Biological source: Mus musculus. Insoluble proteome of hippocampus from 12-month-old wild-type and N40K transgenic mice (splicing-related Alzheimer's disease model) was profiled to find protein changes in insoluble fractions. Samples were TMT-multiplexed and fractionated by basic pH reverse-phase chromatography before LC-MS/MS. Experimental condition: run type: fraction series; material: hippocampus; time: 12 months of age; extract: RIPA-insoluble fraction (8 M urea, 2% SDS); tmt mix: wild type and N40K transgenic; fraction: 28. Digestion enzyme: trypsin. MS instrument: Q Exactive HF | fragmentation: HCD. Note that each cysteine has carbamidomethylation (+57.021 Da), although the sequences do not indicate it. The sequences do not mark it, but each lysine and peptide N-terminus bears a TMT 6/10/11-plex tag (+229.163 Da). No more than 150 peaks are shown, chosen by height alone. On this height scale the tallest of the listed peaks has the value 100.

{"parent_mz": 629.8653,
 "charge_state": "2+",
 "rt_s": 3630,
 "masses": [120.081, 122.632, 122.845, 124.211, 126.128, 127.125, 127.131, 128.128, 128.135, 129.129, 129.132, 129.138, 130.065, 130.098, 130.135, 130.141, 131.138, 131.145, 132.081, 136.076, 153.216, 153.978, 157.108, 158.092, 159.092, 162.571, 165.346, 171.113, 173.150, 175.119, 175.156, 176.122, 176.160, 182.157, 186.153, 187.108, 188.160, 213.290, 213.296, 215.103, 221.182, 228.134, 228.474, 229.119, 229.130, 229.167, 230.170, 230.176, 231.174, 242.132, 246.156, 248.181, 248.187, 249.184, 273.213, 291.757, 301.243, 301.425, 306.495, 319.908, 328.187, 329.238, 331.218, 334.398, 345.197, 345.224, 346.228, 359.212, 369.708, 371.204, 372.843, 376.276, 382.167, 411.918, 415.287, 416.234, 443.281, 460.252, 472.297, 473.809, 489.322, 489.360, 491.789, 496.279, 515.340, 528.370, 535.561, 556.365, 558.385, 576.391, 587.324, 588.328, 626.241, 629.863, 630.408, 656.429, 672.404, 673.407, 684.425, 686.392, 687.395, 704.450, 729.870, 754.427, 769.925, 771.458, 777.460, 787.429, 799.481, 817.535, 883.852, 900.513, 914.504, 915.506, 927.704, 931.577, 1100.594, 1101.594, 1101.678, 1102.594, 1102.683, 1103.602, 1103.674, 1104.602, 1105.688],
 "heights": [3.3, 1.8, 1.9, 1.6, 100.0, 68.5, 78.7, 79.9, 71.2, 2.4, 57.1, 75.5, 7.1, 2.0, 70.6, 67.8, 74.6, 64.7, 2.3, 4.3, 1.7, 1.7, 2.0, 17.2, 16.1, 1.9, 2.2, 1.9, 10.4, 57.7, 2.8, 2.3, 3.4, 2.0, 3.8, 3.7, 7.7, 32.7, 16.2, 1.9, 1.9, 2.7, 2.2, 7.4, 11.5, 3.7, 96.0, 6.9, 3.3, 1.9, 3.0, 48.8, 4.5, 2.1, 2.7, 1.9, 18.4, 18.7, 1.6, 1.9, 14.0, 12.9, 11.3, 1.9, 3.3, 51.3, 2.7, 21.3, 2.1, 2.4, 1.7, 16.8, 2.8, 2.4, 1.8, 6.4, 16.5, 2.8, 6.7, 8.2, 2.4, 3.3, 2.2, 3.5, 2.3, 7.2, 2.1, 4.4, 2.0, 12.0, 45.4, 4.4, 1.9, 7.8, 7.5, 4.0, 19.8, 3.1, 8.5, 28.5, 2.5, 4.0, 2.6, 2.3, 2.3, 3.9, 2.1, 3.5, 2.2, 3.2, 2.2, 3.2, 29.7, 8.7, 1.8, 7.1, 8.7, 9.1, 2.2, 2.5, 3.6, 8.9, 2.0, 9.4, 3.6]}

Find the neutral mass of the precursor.
(m/z − 1.00728) × 2 = 1257.716 Da.

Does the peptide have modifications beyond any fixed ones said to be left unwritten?
No reportable modification.

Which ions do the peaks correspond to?
175.119 → y1 +R
246.156 → y2 +A
345.224 → y3 +V
460.252 → y4 +D
672.404 → y6 +VI
787.429 → y7 +D
900.513 → y8 +I
359.212 → b1 +E
472.297 → b2 +I
587.324 → b3 +D
686.392 → b4 +V
799.481 → b5 +I
914.504 → b6 +D
157.108 → y1-H2O
158.092 → y1-NH3
229.130 → y2-NH3
331.218 → a1
629.863 → precursor(2+)
328.187 → internal IDV
230.170 → tag ion
126.128 → reporter
127.125 → reporter
127.131 → reporter
128.128 → reporter
128.135 → reporter
129.129 → reporter
129.132 → reporter
129.138 → reporter
130.135 → reporter
130.141 → reporter
131.138 → reporter
131.145 → reporter
176.122 → y1 13C
231.174 → tag ion 13C
346.228 → y3 13C
588.328 → b3 13C
673.407 → y6 13C
687.395 → b4 13C
915.506 → b6 13C

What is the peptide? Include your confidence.
1) EIDVIDVAR | 99%

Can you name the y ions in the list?
y1, y2, y3, y4, y6, y7 and y8.

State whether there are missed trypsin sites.
No site was missed.